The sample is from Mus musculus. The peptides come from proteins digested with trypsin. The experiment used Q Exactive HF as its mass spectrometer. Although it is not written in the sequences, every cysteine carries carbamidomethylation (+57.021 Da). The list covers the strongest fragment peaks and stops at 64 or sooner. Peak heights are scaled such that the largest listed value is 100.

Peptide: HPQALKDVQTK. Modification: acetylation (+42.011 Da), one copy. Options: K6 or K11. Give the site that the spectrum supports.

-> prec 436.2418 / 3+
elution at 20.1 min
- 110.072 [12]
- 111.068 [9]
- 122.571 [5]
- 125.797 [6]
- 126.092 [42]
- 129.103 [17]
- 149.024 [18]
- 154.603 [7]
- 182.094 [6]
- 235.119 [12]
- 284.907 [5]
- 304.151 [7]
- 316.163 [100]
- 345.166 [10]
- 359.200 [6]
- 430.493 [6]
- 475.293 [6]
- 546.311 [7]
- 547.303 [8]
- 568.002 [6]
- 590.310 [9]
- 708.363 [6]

Modified at K6: HPQALK[Acetyl]DVQTK. b6²⁺ at 359.200, y4 at 475.293 and y5 at 590.310: consistent with K6, not with K11.

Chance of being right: 99%
Peak labels: 126.092: imm. K(ac)-NH3; 129.103: y1-H2O; 110.072: imm. H; 235.119: b2; 345.166: b3-H2O; 590.310: y5; 547.303: b5; 359.200: b6²⁺; 182.094: b3²⁺; 475.293: y4